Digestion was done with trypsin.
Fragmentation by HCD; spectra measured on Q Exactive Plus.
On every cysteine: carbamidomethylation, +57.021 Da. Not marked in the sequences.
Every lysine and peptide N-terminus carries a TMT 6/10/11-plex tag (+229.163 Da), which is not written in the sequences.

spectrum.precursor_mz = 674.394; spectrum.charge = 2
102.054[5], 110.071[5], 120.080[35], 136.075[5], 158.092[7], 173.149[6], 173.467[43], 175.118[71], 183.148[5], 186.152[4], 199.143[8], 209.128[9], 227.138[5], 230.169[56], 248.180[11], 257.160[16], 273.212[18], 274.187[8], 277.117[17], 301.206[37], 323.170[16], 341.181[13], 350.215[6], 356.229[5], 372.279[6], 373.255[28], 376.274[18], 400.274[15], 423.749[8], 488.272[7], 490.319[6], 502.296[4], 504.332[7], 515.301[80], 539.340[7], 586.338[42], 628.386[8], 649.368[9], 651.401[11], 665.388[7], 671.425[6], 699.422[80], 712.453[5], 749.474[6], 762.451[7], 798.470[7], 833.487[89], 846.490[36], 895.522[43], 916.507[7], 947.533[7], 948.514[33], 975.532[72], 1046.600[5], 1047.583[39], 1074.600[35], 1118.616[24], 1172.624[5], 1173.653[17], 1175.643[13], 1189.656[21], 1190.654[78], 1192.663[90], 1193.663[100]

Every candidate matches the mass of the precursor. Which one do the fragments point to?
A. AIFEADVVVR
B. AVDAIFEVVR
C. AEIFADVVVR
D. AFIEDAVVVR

The peptide is AVDAIFEVVR (B).

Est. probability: 99%
Explained peaks:
m/z 175.118: y1
m/z 274.187: y2
m/z 373.255: y3
m/z 502.296: y4
m/z 649.368: y5
m/z 762.451: y6
m/z 833.487: y7
m/z 948.514: y8
m/z 1047.583: y9
m/z 301.206: b1
m/z 400.274: b2
m/z 515.301: b3
m/z 586.338: b4
m/z 699.422: b5
m/z 846.490: b6
m/z 975.532: b7
m/z 1074.600: b8
m/z 158.092: y1-NH3
m/z 257.160: y2-NH3
m/z 356.229: y3-NH3
m/z 273.212: a1
m/z 372.279: a2
m/z 671.425: a5
m/z 947.533: a7
m/z 1046.600: a8
m/z 665.388: prec-H2O++
m/z 199.143: internal VV
m/z 277.117: internal FE
m/z 102.054: immonium E
m/z 120.080: immonium F
m/z 230.169: tag ion